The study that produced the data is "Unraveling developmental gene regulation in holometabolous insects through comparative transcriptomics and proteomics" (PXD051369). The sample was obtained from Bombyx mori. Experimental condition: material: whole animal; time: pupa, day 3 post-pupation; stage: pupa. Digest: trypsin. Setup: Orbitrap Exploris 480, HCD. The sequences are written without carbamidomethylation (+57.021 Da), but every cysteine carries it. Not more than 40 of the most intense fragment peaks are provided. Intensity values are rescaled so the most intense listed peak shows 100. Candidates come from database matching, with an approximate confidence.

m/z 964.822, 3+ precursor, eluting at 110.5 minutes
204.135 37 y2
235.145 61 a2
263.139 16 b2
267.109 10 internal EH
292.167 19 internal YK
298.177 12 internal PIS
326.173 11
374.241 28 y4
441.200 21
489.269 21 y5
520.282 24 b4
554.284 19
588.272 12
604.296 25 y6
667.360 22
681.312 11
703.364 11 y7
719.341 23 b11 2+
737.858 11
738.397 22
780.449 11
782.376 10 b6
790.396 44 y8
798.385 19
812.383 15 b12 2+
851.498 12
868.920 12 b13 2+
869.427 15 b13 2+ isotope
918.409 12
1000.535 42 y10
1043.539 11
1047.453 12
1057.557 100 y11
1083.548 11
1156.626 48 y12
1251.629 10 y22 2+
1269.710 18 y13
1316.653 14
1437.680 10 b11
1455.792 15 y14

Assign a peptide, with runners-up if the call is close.
VYKEFDFIEHEWLVGPISVDDGIGK
Match probability: 0.99